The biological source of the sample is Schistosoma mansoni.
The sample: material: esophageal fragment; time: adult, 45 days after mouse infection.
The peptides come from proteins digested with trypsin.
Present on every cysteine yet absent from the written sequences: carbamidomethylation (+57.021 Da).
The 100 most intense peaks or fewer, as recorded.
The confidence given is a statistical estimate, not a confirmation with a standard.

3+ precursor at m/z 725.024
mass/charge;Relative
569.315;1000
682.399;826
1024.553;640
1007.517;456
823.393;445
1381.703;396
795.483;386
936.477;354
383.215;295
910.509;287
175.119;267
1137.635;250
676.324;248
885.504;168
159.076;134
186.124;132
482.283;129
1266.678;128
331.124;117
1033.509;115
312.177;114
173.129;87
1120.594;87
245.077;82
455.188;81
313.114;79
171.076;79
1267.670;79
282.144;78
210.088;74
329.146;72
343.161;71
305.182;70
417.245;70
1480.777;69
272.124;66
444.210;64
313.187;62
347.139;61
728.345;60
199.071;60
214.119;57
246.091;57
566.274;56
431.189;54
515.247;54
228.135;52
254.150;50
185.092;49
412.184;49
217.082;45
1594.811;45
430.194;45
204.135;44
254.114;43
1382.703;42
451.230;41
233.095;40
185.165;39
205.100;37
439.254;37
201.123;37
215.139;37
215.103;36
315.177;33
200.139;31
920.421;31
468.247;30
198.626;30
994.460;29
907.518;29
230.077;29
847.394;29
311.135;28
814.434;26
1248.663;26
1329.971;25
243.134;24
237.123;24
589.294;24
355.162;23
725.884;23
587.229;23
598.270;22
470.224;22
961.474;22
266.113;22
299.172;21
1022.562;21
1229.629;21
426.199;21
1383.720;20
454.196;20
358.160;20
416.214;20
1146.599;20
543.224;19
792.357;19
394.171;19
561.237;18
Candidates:
1) GTSTTMNVDELNDLISVAHR, probability 99%
Modified residues: none | Chemical formula: C89H149N27O34S | Intensity explained: 64% | From protein: MICOS complex subunit MIC60 (A0A3Q0KGG3) | Organism: Schistosoma mansoni | Observed mass: 2172.050 Da | Order not fixed by the main ion series: G1-T2, S3-M6
Annotation:
y(1)	175.119
y(2)	312.177
y(3)	383.215
y(4)	482.283
y(5)	569.315
y(6)	682.399
y(7)	795.483
y(8)	910.509
y(9)	1024.553
y(10)	1137.635
y(11)	1266.678
y(12)	1381.703
y(13)	1480.777
y(14)	1594.811
b(2)	159.076
b(8)	792.357
y(9)-NH3	1007.517
y(11)-H2O	1248.663
b(4)-H2O	329.146
b(5)-H2O	430.194
b(6)-H2O	561.237
int(IS-CO)	173.129
int(NV-CO)	186.124
int(LN-CO)	200.139
int(IS)	201.123
int(TM-CO)	205.100
int(NV)	214.119
int(VD)	215.103
int(EL-CO)	215.139
int(DE-CO)	217.082
int(LN)	228.135
int(ND)	230.077
int(TM)	233.095
int(EL)	243.134
int(DE)	245.077
int(MN)	246.091
int(LND)	343.161
int(TMN)	347.139
int(DEL)	358.160
y(12)+i	1382.703